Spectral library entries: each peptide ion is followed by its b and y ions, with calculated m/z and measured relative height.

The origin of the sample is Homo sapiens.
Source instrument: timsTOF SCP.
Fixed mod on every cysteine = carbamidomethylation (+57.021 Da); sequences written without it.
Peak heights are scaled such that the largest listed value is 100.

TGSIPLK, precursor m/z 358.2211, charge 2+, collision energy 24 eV
246.1084 45 b3
260.1969 44 y2
357.2496 64 y3
470.3337 100 y4
557.3657 60 y5
614.3872 34 y6

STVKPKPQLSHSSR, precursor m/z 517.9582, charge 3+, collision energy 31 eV
349.1830 64 y3
486.2419 22 y4
520.2858 22 y9(2+)
573.2739 100 y5
686.3580 90 y6
814.4166 82 y7
911.4694 71 y8
1039.5643 90 y9

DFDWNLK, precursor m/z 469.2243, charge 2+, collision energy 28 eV
260.1969 21 y2
263.1026 32 b2
374.2398 50 y3
378.1296 20 b3
560.3191 58 y4
675.3461 100 y5
791.3359 28 b6
822.4145 14 y6

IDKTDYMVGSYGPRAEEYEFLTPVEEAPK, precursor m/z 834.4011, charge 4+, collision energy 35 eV
244.1656 17 y2
385.2082 100 y7(2+)
435.7320 79 y8(2+)
444.2453 33 y4
555.7604 42 b10(2+)
565.8082 54 y10(2+)
573.2878 71 y5
672.3563 41 y6
769.4091 95 y7
827.8983 47 b15(2+)
870.4567 59 y8
892.4196 34 b16(2+)
956.9409 29 b17(2+)
966.4601 19 b8
983.5408 23 y9
1002.9993 40 y17(2+)
1023.4816 40 b9
1031.5100 26 y18(2+)
1038.4725 32 b18(2+)
1102.9939 33 b19(2+)
1130.6093 24 y10
1176.5281 38 b20(2+)
1233.0701 35 b21(2+)
1234.6027 19 y22(2+)
1283.5940 22 b22(2+)

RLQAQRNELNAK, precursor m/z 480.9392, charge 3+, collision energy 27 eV
434.2490 49 b7(2+)
469.2881 38 b4
498.7703 12 b8(2+)
522.2833 62 y9(2+)
555.3123 47 b9(2+)
574.3195 20 y5
586.3126 50 y10(2+)
597.3467 46 b5
612.3338 100 b10(2+)
647.8524 82 b11(2+)

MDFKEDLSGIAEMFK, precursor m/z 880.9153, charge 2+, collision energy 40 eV
294.1812 65 y2
394.1431 100 b3
425.2217 93 y3
522.2381 8 b4
625.3014 83 y5
651.2807 45 b5
766.3076 10 b6
795.4069 20 y7
879.3917 20 b7
882.4390 81 y8
966.4237 17 b8
1239.5925 44 y11
1367.6875 64 y12
1467.6494 23 b13

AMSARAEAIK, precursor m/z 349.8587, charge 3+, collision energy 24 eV
260.1969 42 y2
331.2340 24 y3
359.1711 67 b7(2+)
379.7296 40 y7(2+)
423.2456 100 y8(2+)
460.2766 35 y4
488.7658 61 y9(2+)
517.2551 34 b5
531.3137 37 y5
588.2922 27 b6
687.4148 32 y6
717.3348 75 b7
758.4519 10 y7
788.3719 38 b8
845.4839 37 y8

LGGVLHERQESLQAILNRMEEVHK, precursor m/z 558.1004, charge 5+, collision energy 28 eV
327.2027 28 b4
383.2401 60 y3
578.3006 72 y9(2+)
603.8149 78 b11(2+)
634.8427 100 y10(2+)
670.3612 16 y11(2+)
734.3904 93 y12(2+)
759.9048 89 b14(2+)